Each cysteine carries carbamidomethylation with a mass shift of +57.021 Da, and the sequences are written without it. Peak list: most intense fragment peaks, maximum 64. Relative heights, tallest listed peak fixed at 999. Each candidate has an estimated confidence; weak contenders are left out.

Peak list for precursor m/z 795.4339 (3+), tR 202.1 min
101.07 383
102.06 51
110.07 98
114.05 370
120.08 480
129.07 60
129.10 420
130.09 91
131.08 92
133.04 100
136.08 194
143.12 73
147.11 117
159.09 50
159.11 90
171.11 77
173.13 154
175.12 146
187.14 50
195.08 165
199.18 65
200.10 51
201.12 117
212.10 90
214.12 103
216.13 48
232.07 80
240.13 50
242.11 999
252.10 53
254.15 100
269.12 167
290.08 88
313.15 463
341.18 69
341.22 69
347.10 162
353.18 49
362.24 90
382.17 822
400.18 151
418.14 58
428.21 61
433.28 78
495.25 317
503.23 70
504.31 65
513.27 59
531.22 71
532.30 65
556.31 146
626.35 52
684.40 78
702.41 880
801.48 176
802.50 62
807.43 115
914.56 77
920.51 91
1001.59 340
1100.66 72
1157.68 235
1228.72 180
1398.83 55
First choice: (ac)-AQASLLACEGLAGVSLVPTAASKK
Assignment confidence: 99%
Close rivals: none
Monoisotopic mass: 2383.2781 Da
Bonds covered: 17 of 23
Protein: Zinc finger protein 740 (ZNF740, Q8NDX6)
Position in protein: 2-25
Organism: Homo sapiens
Peak labels: immonium Q 101.07 | immonium E 102.06 | b1+ 114.05 | int. AG 129.07 | y1-H2O+ 129.10 | y1-NH3+ 130.09 | immonium C(cam) 133.04 | int. GL-CO 143.12 | y1+ 147.11 | int. GL 171.11 | int. SL-CO 173.13 | int. QA 200.10 | int. SL 201.12 | a2+ 214.12 | int. SK 216.13 | int. AC 232.07 | b2+ 242.11 | int. CE 290.08 | b3+ 313.15 | int. PTAA 341.18 | int. LAGV 341.22 | int. CEG 347.10 | y3+ 362.24 | b4-H2O+ 382.17 | b4+ 400.18 | int. ACEG 418.14 | y4+ 433.28 | b5-H2O+ 495.25 | y5+ 504.31 | int. PTAASK 556.31 | b6+ 626.35 | y7-H2O+ 684.40 | y7+ 702.41 | y8+ 801.48 | y9+ 914.56 | y10+ 1001.59 | y11+ 1100.66 | y12+ 1157.68 | y13+ 1228.72 | y15+ 1398.83

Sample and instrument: Organism of origin: Homo sapiens. Sample conditions: material: peripheral blood mononuclear cells; treatment: inflammatory stimulation plus dexamethasone; extract: nuclear proteins; method: Q Exactive LC-MS/MS. Proteolysis: trypsin. Peptide fragmentation: HCD.